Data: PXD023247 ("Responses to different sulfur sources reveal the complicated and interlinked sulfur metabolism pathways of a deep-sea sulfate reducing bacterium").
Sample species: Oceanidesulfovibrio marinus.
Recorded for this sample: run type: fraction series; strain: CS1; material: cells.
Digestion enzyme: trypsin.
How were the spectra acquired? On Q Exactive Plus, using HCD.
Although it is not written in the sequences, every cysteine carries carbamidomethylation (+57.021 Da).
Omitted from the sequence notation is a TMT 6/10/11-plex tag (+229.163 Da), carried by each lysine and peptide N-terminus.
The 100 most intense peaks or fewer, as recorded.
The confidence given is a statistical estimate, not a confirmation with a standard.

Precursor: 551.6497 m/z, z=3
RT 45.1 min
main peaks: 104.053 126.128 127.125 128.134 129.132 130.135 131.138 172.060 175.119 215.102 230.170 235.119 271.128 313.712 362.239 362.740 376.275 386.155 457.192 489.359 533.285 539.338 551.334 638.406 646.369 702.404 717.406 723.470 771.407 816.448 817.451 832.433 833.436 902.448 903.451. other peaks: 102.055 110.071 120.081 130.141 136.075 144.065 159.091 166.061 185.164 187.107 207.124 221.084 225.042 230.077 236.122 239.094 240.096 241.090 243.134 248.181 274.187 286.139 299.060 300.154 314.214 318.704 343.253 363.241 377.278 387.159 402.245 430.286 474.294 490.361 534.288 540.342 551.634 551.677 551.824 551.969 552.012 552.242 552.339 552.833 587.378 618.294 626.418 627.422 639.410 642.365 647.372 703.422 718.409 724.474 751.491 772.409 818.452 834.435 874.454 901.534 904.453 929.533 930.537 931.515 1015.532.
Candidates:
1. LSPDEMIVYK (prob. 99%)
Modifications: only the fixed ones
Elemental formula: C70[13C]8H127N13[15N]2O21S
Precursor mass error: +0.7 ppm
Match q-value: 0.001
Source protein: Tetratricopeptide repeat protein (DQK91_19970, A0A6P1ZDE5)
Species: Oceanidesulfovibrio marinus
Neutral mass: 1651.927 Da
Residues the ladder does not order: P3-D4
Matched peaks:
| m/z | ion |
|---|---|
| 376.28 | y1 +K |
| 539.34 | y2 +Y |
| 638.41 | y3 +V |
| 751.49 | y4 +I |
| 343.25 | b1 +L |
| 430.29 | b2 +S |
| 642.37 | b4 +PD |
| 771.41 | b5 +E |
| 902.45 | b6 +M |
| 1015.53 | b7 +I |
| 874.45 | a6 |
| 102.06 | E immonium |
| 104.05 | M immonium |
| 136.08 | Y immonium |
| 230.17 | whole tag |
| 126.13 | reporter |
| 127.13 | reporter |
| 128.13 | reporter |
| 129.13 | reporter |
| 130.14 | reporter |
| 130.14 | reporter |
| 131.14 | reporter |
| 377.28 | y1 isotope |
| 540.34 | y2 isotope |
| 639.41 | y3 isotope |
| 772.41 | b5 isotope |
| 903.45 | b6 isotope |
| 904.45 | b6 2nd isotope |